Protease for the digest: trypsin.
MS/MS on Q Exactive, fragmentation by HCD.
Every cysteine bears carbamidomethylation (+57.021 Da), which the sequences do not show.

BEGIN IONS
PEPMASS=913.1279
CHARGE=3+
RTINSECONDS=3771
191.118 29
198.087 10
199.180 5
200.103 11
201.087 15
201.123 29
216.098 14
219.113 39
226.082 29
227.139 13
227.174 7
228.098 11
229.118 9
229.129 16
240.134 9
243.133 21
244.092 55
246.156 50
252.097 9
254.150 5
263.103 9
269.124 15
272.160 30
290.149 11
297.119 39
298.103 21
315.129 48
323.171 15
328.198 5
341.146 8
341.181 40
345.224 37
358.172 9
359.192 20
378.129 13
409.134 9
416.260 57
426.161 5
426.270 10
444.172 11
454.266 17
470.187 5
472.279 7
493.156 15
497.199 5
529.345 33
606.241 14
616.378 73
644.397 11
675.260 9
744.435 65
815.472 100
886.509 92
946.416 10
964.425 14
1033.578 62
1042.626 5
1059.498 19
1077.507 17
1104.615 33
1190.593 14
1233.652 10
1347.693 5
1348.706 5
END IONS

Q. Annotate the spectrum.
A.
mz,ion
246.156,y2 +AR
345.224,y3 +V
416.260,y4 +A
529.345,y5 +I
616.378,y6 +S
744.435,y7 +Q
815.472,y8 +A
886.509,y9 +A
1033.578,y10 +F
1104.615,y11 +A
1233.652,y12 +E
1347.693,y13 +N
272.160,b3 +TGL
359.192,b4 +S
472.279,b5 +I
229.129,y2-NH3
328.198,y3-NH3
254.150,b3-H2O
341.181,b4-H2O
454.266,b5-H2O
191.118,internal AF-CO
198.087,internal QS-H2O
199.180,internal LI-CO
200.103,internal AQ
201.087,internal EA
201.123,internal LS
216.098,internal QS
219.113,internal AF
226.082,internal NE-H2O
227.174,internal LI
229.118,internal ID
243.133,internal IE
244.092,internal NE
290.149,internal AFA
297.119,internal EAN-H2O
315.129,internal EAN
358.172,internal AAQS
444.172,internal EANE
1348.706,y13+i

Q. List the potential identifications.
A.
- TGLSIDDM[Oxidation]DLIEANEAFAAQSIAVAR (prob. 90%)

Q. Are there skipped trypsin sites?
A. The peptide contains none.

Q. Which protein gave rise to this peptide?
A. Acetyl-CoA acetyltransferase (DWZ31_01890, A0A415U029, Roseburia intestinalis), residues 305 to 330 (shared; other genes: 2).

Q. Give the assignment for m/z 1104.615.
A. It is y11 at m/z 1104.615: the last 11 residues (AFAAQSIAVAR), charge 1+.

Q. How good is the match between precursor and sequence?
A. Against the calculated m/z of 913.1165, the error is +12.5 ppm.